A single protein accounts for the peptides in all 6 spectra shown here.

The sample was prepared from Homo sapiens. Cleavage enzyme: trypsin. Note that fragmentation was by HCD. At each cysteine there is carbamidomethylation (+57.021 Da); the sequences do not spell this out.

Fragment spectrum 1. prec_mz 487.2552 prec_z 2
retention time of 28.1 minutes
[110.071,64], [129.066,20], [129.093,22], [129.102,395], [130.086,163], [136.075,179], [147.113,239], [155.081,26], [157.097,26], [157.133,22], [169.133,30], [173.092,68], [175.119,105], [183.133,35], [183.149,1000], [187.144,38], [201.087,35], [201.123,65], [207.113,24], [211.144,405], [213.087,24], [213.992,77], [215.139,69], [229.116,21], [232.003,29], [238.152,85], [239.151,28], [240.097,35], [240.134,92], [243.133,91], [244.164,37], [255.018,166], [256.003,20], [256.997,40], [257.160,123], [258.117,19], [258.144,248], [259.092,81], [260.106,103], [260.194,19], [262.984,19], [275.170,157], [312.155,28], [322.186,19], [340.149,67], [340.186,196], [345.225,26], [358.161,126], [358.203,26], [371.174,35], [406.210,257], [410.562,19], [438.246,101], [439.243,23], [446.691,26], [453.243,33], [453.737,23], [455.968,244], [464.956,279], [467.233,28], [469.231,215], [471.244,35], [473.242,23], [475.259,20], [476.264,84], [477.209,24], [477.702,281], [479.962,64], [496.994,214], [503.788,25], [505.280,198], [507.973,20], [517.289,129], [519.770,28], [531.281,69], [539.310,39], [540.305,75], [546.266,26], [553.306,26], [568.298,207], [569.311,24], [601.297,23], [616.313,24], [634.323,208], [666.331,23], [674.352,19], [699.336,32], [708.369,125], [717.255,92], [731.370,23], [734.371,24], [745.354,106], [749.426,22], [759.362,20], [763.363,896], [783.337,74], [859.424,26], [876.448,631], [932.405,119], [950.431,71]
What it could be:
  PLEEVMQK: 99%
Labelled peaks:
* 147.113 = y1 +K
* 275.170 = y2 +Q
* 406.210 = y3 +M
* 505.280 = y4 +V
* 634.323 = y5 +E
* 763.363 = y6 +E
* 876.448 = y7 +L
* 211.144 = b2 +PL
* 340.186 = b3 +E
* 469.231 = b4 +E
* 568.298 = b5 +V
* 699.336 = b6 +M
* 129.102 = y1-H2O
* 130.086 = y1-NH3
* 257.160 = y2-H2O
* 258.144 = y2-NH3
* 616.313 = y5-H2O
* 745.354 = y6-H2O
* 859.424 = y7-NH3
* 183.149 = a2
* 540.305 = a5
* 201.123 = internal EV-CO
* 215.139 = internal LE-CO
* 229.116 = internal EV
* 243.133 = internal LE
* 259.092 = internal EE
* 260.106 = internal MQ
* 340.149 = internal EEV-H2O
* 358.161 = internal EEV
* 471.244 = internal LEEV

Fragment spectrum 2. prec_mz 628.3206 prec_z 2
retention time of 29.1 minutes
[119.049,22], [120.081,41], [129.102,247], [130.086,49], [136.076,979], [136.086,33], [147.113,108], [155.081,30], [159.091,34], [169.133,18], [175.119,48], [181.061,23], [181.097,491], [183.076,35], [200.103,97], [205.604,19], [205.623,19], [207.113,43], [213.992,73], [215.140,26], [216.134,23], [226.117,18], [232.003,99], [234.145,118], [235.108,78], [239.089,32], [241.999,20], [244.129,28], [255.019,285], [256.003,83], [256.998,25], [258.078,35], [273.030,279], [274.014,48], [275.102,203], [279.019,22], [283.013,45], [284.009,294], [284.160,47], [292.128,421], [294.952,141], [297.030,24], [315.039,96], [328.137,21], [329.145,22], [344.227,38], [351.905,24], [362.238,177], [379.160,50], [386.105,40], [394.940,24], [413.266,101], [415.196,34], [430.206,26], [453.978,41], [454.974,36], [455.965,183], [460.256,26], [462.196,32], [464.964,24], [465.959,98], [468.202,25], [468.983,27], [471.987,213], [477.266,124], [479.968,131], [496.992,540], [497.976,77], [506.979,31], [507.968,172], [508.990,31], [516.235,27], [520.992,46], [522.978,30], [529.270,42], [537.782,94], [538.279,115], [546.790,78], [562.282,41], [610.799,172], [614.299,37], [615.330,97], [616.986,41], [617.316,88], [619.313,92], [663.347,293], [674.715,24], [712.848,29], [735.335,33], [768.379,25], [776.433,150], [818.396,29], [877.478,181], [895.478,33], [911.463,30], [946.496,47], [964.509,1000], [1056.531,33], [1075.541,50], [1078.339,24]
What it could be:
  YQSTLWDKSK: 99%
Labelled peaks:
* 147.113 = y1 +K
* 234.145 = y2 +S
* 362.238 = y3 +K
* 477.266 = y4 +D
* 663.347 = y5 +W
* 776.433 = y6 +L
* 877.478 = y7 +T
* 964.509 = y8 +S
* 546.790 = y9++ +Q
* 292.128 = b2 +YQ
* 379.160 = b3 +S
* 129.102 = y1-H2O
* 130.086 = y1-NH3
* 216.134 = y2-H2O
* 344.227 = y3-H2O
* 946.496 = y8-H2O
* 1075.541 = y9-NH3
* 537.782 = y9-H2O++
* 538.279 = y9-NH3++
* 275.102 = b2-NH3
* 462.196 = b4-H2O
* 619.313 = p-H2O++
* 215.140 = internal TL
* 244.129 = internal DK
* 415.196 = internal LWD
* 430.206 = internal WDK
* 136.076 = imm Y
* 159.091 = imm W

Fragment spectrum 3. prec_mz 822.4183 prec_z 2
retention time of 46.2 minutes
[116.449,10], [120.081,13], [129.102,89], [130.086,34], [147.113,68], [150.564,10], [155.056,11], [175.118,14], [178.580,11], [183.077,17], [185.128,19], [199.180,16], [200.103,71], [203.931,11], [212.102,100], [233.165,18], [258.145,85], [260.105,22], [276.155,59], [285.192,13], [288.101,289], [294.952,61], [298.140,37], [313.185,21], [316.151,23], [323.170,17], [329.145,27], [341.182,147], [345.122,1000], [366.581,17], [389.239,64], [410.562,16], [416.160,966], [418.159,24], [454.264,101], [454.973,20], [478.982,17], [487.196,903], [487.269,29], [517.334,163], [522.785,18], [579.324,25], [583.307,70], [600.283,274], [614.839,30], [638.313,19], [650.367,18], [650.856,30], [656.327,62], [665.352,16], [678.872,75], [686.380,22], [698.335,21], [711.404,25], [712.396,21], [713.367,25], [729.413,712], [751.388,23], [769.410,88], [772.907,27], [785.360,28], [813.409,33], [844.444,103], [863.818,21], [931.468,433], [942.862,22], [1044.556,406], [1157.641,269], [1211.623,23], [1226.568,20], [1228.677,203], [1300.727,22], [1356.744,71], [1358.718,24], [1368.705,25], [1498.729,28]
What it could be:
  [Acetyl]-GGMGAALLSDPDKIEK: 99%
Labelled peaks:
* 147.113 = y1 +K
* 276.155 = y2 +E
* 389.239 = y3 +I
* 517.334 = y4 +K
* 729.413 = y6 +PD
* 844.444 = y7 +D
* 931.468 = y8 +S
* 1044.556 = y9 +L
* 522.785 = y9++
* 1157.641 = y10 +L
* 579.324 = y10++
* 1228.677 = y11 +A
* 614.839 = y11++
* 650.367 = y12++ +A
* 1356.744 = y13 +G
* 678.872 = y13++
* 772.907 = y15++ +GM
* 288.101 = b3 +[Acetyl]-GGM
* 345.122 = b4 +G
* 416.160 = b5 +A
* 487.196 = b6 +A
* 600.283 = b7 +L
* 713.367 = b8 +L
* 129.102 = y1-H2O
* 130.086 = y1-NH3
* 258.145 = y2-H2O
* 711.404 = y6-H2O
* 260.105 = a3
* 813.409 = p-H2O++
* 185.128 = internal AL
* 200.103 = internal GAA
* 298.140 = internal LSD-H2O
* 313.185 = internal GAAL
* 316.151 = internal LSD
* 341.182 = internal PDK
* 454.264 = internal PDKI
* 583.307 = internal PDKIE

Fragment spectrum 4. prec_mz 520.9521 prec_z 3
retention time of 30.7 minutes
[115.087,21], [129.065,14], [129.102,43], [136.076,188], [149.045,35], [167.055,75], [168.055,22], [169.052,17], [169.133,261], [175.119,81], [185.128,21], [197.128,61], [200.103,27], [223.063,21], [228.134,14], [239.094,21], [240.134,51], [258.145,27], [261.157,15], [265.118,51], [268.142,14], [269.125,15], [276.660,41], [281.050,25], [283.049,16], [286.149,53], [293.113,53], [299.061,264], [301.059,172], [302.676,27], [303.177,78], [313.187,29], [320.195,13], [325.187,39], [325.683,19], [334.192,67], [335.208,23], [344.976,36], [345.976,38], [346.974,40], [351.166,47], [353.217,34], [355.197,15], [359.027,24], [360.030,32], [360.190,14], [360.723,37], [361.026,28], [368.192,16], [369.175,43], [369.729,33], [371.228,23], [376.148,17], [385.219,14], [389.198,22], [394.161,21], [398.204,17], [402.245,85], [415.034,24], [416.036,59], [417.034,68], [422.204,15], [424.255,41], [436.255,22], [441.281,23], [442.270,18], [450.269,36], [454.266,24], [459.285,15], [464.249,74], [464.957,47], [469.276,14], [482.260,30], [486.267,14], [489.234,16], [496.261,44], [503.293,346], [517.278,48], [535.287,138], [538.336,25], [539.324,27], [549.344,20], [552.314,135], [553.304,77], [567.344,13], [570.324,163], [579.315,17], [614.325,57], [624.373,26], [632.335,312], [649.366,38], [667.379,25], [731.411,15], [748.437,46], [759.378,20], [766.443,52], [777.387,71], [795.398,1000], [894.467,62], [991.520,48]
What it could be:
  EKLAQPVYETVQR: 99%
Labelled peaks:
* 175.119 = y1 +R
* 303.177 = y2 +Q
* 402.245 = y3 +V
* 503.293 = y4 +T
* 632.335 = y5 +E
* 795.398 = y6 +Y
* 398.204 = y6++
* 894.467 = y7 +V
* 991.520 = y8 +P
* 496.261 = y8++
* 258.145 = b2 +EK
* 371.228 = b3 +L
* 442.270 = b4 +A
* 570.324 = b5 +Q
* 667.379 = b6 +P
* 334.192 = b6++
* 766.443 = b7 +V
* 286.149 = y2-NH3
* 385.219 = y3-NH3
* 486.267 = y4-NH3
* 614.325 = y5-H2O
* 777.387 = y6-H2O
* 389.198 = y6-H2O++
* 240.134 = b2-H2O
* 353.217 = b3-H2O
* 424.255 = b4-H2O
* 552.314 = b5-H2O
* 276.660 = b5-H2O++
* 649.366 = b6-H2O
* 325.187 = b6-H2O++
* 748.437 = b7-H2O
* 169.133 = internal PV-CO
* 185.128 = internal LA
* 197.128 = internal PV
* 200.103 = internal AQ
* 228.134 = internal VQ
* 265.118 = internal YE-CO
* 293.113 = internal YE
* 313.187 = internal LAQ
* 360.190 = internal PVY
* 376.148 = internal YET-H2O
* 394.161 = internal YET
* 441.281 = internal KLAQ
* 489.234 = internal PVYE
* 136.076 = imm Y

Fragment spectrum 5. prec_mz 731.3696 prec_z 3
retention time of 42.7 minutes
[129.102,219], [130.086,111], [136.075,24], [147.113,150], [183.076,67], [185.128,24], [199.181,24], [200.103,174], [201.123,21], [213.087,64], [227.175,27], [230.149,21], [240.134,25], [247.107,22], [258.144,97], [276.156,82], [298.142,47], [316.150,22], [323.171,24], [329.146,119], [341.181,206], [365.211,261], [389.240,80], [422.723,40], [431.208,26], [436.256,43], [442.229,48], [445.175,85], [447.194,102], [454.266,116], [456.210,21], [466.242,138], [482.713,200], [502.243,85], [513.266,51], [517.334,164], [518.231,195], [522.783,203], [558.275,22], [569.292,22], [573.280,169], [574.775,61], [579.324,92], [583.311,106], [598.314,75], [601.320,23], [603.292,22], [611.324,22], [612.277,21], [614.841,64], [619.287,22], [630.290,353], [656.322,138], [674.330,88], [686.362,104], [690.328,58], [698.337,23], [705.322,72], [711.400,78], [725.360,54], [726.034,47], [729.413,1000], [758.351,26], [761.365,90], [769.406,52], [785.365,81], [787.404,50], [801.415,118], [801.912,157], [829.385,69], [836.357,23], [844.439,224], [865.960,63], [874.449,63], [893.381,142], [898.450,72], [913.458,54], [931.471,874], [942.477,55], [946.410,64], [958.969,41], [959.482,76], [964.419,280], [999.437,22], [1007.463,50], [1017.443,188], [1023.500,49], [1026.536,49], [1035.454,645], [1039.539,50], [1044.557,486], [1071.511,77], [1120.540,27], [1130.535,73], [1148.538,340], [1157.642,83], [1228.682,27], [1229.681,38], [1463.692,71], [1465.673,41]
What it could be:
  [Gln->pyro-Glu]-QYSTKGGMGAALLSDPDKIEK: 99%
Labelled peaks:
* 147.113 = y1 +K
* 276.156 = y2 +E
* 389.240 = y3 +I
* 517.334 = y4 +K
* 729.413 = y6 +PD
* 365.211 = y6++
* 844.439 = y7 +D
* 422.723 = y7++
* 931.471 = y8 +S
* 466.242 = y8++
* 1044.557 = y9 +L
* 522.783 = y9++
* 1157.642 = y10 +L
* 579.324 = y10++
* 1228.682 = y11 +A
* 614.841 = y11++
* 801.415 = y16++
* 705.322 = b7
* 836.357 = b8 +M
* 893.381 = b9 +G
* 447.194 = b9++
* 964.419 = b10 +A
* 482.713 = b10++
* 1035.454 = b11 +A
* 518.231 = b11++
* 1148.538 = b12 +L
* 574.775 = b12++
* 1463.692 = b15 +LSD
* 958.969 = b19++
* 1023.500 = b20++ +E
* 129.102 = y1-H2O
* 130.086 = y1-NH3
* 258.144 = y2-H2O
* 711.400 = y6-H2O
* 913.458 = y8-H2O
* 1026.536 = y9-H2O
* 445.175 = b4-H2O
* 630.290 = b6-H2O
* 946.410 = b10-H2O
* 1017.443 = b11-H2O
* 1130.535 = b12-H2O
* 829.385 = b17-H2O++
* 247.107 = a2
* 1007.463 = a11
* 1120.540 = a12
* 725.360 = p-H2O+++
* 185.128 = internal AL
* 199.181 = internal LL-CO
* 200.103 = internal GAA
* 201.123 = internal LS
* 213.087 = internal DP
* 227.175 = internal LL
* 230.149 = internal TK
* 298.142 = internal LSD-H2O
* 316.150 = internal LSD
* 341.181 = internal PDK
* 454.266 = internal PDKI
* 456.210 = internal DPDK
* 583.311 = internal PDKIE
* 136.075 = imm Y
* 801.912 = y16++ 13C
* 1229.681 = y11 13C

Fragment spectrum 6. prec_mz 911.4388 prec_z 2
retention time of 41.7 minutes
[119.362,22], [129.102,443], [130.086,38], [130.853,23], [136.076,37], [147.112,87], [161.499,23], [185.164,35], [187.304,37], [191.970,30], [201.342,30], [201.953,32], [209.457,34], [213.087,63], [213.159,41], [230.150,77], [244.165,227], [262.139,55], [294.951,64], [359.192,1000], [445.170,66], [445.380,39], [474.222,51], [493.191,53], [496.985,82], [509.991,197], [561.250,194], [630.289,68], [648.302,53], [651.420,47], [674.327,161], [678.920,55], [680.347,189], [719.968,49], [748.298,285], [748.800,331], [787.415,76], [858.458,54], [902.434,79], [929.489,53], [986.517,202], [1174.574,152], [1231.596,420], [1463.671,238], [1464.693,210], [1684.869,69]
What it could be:
  [Gln->pyro-Glu]-QYSTKGGMGAALLSDPDK: 99%
Labelled peaks:
* 147.112 = y1 +K
* 262.139 = y2 +D
* 359.192 = y3 +P
* 474.222 = y4 +D
* 561.250 = y5 +S
* 674.327 = y6 +L
* 787.415 = y7 +L
* 858.458 = y8 +A
* 929.489 = y9 +A
* 986.517 = y10 +G
* 1174.574 = y12 +GM
* 1231.596 = y13 +G
* 680.347 = y14++ +K
* 648.302 = b6
* 1463.671 = b15
* 129.102 = y1-H2O
* 130.086 = y1-NH3
* 445.170 = b4-H2O
* 630.289 = b6-H2O
* 902.434 = p-H2O++
* 213.087 = internal DP
* 230.150 = internal TK
* 136.076 = imm Y

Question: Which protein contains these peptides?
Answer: tRNA-dihydrouridine(20) synthase [NAD(P)+]-like (DUS2, Q9NX74).

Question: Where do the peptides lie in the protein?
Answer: QYSTKGGMGAALLSDPDK (119-136), QYSTKGGMGAALLSDPDKIEK (119-139), GGMGAALLSDPDKIEK (124-139), PLEEVMQK (259-266), EKLAQPVYETVQR (381-393), YQSTLWDKSK (410-419).

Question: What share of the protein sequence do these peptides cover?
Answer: 11% of the protein: 52 of 493 residues.